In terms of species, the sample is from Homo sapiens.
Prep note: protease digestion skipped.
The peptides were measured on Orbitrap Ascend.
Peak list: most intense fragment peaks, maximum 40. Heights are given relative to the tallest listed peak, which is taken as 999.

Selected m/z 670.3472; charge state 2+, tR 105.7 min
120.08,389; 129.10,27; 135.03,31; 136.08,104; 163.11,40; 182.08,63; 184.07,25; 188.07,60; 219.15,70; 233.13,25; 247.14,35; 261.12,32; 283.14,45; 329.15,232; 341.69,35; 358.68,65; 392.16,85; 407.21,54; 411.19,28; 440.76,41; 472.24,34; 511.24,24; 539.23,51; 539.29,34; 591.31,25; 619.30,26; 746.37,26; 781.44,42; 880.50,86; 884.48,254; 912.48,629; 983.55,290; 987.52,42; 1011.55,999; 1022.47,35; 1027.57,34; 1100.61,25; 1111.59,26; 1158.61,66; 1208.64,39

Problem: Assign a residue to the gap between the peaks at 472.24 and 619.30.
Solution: The step is 147.06; phenylalanine (F) has residue mass 147.07 and matches it.

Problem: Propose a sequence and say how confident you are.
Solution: MPSRFPPVVFY
Probability: 0.99

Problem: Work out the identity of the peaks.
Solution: 120.08: imm. F; 136.08: imm. Y; 182.08: y1; 219.15: internal-VF-CO; 247.14: internal-VF; 329.15: y2; 358.68: b6 2+; 407.21: b7 2+; 472.24: b4; 591.31: a5; 619.30: b5; 884.48: a8; 912.48: b8; 983.55: a9; 1011.55: b9; 1111.59: y9; 1158.61: b10; 1208.64: y10

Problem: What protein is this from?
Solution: Pre-mRNA-processing-splicing factor 8 (PRPF8, Q6P2Q9), residues 1307 to 1317.

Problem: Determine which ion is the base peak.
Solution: m/z 1011.55 is labelled b9, which refers to the first 9 residues (MPSRFPPVV), charge 1+.

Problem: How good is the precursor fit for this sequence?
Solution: The mass error is +0.3 ppm, as the calculated m/z is 670.3470.

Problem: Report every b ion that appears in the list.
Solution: b4, b5, b6, b7, b8, b9 and b10.